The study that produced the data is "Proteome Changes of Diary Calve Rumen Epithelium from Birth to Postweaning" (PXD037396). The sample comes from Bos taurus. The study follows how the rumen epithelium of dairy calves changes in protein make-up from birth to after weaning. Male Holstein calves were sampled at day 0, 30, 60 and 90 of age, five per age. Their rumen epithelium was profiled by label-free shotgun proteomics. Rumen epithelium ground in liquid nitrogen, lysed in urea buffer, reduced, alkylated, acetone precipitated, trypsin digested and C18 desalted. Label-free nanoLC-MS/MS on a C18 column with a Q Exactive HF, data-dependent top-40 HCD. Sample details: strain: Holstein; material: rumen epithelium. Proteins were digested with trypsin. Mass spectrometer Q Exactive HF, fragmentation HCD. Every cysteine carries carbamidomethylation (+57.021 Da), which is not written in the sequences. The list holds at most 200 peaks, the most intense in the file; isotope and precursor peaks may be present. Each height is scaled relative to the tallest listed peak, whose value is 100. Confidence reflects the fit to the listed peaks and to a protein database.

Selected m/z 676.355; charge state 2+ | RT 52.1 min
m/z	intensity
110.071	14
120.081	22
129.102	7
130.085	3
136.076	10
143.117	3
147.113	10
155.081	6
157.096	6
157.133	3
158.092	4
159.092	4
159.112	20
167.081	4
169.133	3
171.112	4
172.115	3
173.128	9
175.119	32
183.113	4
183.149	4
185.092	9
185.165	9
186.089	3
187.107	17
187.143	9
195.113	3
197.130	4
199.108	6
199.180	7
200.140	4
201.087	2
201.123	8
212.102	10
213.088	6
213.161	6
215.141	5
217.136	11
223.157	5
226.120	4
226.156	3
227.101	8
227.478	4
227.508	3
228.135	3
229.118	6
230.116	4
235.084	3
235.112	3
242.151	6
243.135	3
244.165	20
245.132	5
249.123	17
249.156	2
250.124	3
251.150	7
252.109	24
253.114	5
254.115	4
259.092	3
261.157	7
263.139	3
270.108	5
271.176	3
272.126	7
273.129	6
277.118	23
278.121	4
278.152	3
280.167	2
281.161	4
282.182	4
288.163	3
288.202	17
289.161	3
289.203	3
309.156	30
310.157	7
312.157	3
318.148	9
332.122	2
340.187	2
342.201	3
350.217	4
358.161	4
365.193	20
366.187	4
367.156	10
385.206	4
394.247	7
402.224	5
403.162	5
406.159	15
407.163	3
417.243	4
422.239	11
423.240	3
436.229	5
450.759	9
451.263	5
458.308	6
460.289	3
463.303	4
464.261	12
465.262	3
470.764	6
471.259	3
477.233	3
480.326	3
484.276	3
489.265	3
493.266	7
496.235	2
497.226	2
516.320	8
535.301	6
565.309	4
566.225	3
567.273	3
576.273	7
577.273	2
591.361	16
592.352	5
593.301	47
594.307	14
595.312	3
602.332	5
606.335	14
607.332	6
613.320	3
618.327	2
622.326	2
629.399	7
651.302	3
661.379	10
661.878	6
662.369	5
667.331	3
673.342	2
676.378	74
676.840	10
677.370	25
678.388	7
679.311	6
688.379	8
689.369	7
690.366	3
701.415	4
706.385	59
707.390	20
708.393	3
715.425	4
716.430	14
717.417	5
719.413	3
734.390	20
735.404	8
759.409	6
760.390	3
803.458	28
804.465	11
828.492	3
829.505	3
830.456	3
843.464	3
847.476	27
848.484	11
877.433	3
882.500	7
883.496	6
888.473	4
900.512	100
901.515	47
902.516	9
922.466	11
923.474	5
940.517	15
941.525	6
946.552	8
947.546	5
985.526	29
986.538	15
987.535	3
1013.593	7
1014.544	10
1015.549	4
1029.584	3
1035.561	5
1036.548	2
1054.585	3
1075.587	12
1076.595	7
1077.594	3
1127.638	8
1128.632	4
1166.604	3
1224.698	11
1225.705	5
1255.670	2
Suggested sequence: FEEVLQAVFNR [confident]
Modified residues: none | Molecular formula: C62H94N16O18 | Protein's organism: Bos taurus | Precursor neutral mass: 1350.695 Da | Stretches of unproven order: F1-E2
Interpreted peaks: 175.12 (y1), 289.16 (y2), 436.23 (y3), 535.30 (y4), 606.34 (y5), 734.39 (y6), 847.48 (y7), 946.55 (y8), 1075.59 (y9), 277.12 (b2), 406.16 (b3), 158.09 (y1-NH3), 830.46 (y7-NH3), 249.12 (a2), 120.08 (imm F), 250.12 (a2 isotope), 278.12 (b2 isotope), 407.16 (b3 isotope), 607.33 (y5 isotope), 848.48 (y7 isotope), 1076.60 (y9 isotope), 1077.59 (y9 2nd isotope)
Likely also present: NHLVEIPPNLPSSLVELR (3+, m/z 676.38): 252.11 (b2), 288.20 (y2), 365.19 (b3), 417.24 (y3), 464.26 (b4), 593.30 (b5), 629.40 (y5), 706.39 (b6), 716.43 (y6), 803.46 (y7), 900.51 (y8), 1013.59 (y9), 1127.64 (y10), 1224.70 (y11)